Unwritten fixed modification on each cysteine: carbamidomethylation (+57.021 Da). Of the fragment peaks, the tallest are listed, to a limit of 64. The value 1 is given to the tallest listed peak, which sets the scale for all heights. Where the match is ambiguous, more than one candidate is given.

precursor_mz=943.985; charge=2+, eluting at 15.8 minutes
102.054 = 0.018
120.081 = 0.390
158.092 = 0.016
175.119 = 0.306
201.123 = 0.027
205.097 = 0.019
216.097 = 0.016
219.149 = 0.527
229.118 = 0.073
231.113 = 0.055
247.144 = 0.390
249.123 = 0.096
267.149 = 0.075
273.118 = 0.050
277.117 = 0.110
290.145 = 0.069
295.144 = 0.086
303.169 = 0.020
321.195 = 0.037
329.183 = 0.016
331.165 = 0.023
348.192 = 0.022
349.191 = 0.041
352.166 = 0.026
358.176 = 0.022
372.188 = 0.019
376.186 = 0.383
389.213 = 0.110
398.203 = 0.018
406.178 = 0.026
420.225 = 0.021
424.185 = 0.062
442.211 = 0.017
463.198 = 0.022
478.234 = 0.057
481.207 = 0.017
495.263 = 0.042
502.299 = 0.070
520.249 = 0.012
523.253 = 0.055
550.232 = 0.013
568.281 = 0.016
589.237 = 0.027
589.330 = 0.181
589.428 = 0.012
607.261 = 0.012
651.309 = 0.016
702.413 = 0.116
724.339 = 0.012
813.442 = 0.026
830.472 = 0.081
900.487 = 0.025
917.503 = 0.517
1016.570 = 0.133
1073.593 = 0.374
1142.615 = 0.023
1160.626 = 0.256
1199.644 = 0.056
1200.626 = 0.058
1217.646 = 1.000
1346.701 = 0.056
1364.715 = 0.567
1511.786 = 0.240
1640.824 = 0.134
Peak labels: 175.12 = y1 +R | 290.15 = y2 +D | 389.21 = y3 +V | 502.30 = y4 +I | 589.33 = y5 +S | 702.41 = y6 +L | 830.47 = y7 +Q | 917.50 = y8 +S | 1016.57 = y9 +V | 1073.59 = y10 +G | 1160.63 = y11 +S | 1217.65 = y12 +G | 1364.72 = y13 +F | 1511.79 = y14 +F | 1640.82 = y15 +E | 247.14 = b2 +FV | 376.19 = b3 +E | 523.25 = b4 +F | 158.09 = y1-NH3 | 273.12 = y2-NH3 | 372.19 = y3-NH3 | 813.44 = y7-NH3 | 1142.62 = y11-H2O | 1199.64 = y12-H2O | 1200.63 = y12-NH3 | 1346.70 = y13-H2O | 358.18 = b3-H2O | 219.15 = a2 | 348.19 = a3 | 495.26 = a4 | 201.12 = internal LS | 205.10 = internal FG | 216.10 = internal SQ | 229.12 = internal VE | 249.12 = internal EF-CO | 267.15 = internal FF-CO | 277.12 = internal EF | 295.14 = internal FF | 329.18 = internal SQL | 352.17 = internal FFG | 406.18 = internal EFF-H2O | 424.19 = internal EFF | 481.21 = internal EFFG | 102.05 = Imm-E | 120.08 = Imm-F
Assignment: FVEFFGSGVSQLSIVDR
Certainty: confident
Close rivals: none close
Elemental formula: C87H131N21O26; Calculated monoisotopic mass: 1885.9574 Da; Share of listed intensity explained: 94%; Bond coverage: 15 of 16; Observed mass: 1885.955 Da; Order taken from the database: F1-V2

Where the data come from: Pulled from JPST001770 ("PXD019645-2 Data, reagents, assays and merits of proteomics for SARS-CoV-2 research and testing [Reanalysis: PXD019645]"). The protease used was trypsin. Acquisition was done on Orbitrap Fusion Lumos.